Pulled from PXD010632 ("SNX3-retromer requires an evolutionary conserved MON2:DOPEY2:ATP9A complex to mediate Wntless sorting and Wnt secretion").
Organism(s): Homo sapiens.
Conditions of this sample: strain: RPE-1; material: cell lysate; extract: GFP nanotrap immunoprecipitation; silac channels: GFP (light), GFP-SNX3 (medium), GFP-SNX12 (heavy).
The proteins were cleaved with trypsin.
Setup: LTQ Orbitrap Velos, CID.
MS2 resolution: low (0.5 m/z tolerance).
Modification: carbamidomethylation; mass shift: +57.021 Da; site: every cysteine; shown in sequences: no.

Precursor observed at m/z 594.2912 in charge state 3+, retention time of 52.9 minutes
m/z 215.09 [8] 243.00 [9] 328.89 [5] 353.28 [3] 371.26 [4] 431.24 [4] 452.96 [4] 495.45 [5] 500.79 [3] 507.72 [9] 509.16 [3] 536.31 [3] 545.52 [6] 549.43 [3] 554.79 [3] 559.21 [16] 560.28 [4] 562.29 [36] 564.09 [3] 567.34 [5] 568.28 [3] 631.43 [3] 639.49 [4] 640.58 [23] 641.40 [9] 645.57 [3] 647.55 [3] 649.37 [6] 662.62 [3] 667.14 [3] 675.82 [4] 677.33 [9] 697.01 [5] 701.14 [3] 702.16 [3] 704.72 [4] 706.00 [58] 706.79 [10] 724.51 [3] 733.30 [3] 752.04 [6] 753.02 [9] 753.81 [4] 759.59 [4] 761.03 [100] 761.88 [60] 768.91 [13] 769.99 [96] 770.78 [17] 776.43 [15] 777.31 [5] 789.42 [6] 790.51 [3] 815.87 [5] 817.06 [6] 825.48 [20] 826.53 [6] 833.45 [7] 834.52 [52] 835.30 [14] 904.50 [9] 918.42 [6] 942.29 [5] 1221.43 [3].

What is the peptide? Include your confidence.
1) IEQLQNHENEDIYK[+8.0142]	almost certain

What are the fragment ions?
a2 215.09, b2 243.00, b3 371.26, y3 431.24, y12-18^3 507.72, y10-18^2 640.58, y10^2 649.37, b11^2 675.82, y11^2 706.00, y12-18^2 761.03, y12^2 769.99, y6 789.42, y6 iso1 790.51, y13-18^2 825.48, y13^2 834.52, y7 918.42

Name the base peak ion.
Ion y12-18^2 is the peak at m/z 761.03: the last 12 residues (QLQNHENEDIYK), charge 2+ after loss of water.

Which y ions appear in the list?
y3, y6, y7, y10, y11, y12 and y13.

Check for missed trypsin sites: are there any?
No missed sites.

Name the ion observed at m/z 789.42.
m/z 789.42, ion y6, the last 6 residues (NEDIYK), charge 1+.